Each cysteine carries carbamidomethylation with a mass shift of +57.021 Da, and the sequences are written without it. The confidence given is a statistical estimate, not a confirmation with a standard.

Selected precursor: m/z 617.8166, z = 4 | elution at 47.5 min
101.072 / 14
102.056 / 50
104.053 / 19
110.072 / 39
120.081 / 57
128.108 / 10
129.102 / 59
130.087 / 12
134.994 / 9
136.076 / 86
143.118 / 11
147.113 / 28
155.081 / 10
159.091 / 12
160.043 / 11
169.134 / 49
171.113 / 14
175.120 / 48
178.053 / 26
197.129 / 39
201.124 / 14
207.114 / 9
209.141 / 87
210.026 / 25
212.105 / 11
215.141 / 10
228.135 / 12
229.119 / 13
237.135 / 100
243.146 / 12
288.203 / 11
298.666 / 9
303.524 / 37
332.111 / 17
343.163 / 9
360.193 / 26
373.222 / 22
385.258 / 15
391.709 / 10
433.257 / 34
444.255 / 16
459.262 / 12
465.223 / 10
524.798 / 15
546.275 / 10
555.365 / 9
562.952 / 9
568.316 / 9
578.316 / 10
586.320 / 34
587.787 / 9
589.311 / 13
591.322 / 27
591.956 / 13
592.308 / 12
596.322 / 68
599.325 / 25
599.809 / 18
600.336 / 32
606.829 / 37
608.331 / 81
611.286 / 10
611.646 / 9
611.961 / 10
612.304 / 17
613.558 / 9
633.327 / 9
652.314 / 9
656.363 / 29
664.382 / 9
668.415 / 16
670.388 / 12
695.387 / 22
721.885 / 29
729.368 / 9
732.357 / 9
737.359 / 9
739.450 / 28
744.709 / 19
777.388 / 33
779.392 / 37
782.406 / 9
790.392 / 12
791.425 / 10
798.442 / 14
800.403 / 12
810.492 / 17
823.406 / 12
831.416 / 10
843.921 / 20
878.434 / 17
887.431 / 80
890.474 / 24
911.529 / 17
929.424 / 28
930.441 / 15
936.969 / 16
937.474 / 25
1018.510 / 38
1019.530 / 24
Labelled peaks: y1 +R 175.120 | y3 +PT 373.222 | y4 +A 444.255 | y5 +F 591.322 | y7 +GE 777.388 | y8 +L 890.474 | y10^2 +HK 578.316 | y11^2 +G 606.829 | y12^2 +V 656.363 | y13^2 +M 721.885 | y14^2 +D 779.392 | y15^2 +E 843.921 | y15^3 562.952 | y16^2 +S 887.431 | y16^3 591.956 | y17^2 +V 936.969 | y18^2 +Y 1018.510 | y20^3 +PV 744.709 | b2 +HV 237.135 | b4 +PV 433.257 | b5 +Y 596.322 | b5^2 298.666 | b6 +V 695.387 | b7 +S 782.406 | b7^2 391.709 | y16-H2O^2 878.434 | b17-H2O^2 930.441 | a2 209.141 | parent-NH3^4 613.558 | int. LG-CO 143.118 | int. VP-CO 169.134 | int. LG 171.113 | int. VP 197.129 | int. SED 332.111 | int. PVY 360.193 | int. VPVY 459.262 | immonium E 102.056 | immonium M 104.053 | immonium H 110.072 | immonium F 120.081 | immonium Y 136.076 | y17^2+i 937.474
ID: HVPVYVSEDMVGHKLGEFAPTR, probability 0.99
Molecular formula: C111H170N30O32S | Calculated mass: 2467.2318 Da | Precursor error: +2.2 ppm | Matched intensity: 58% | Backbone bonds with an ion: 16 of 21 | Order taken from the database: H1-V2, P3-V4, H13-K14, G16-E17, P20-T21

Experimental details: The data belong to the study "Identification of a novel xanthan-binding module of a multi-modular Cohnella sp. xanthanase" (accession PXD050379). Derived from Cohnella sp. Protease for the digest: trypsin. Data were collected with HCD fragmentation on Q Exactive HF.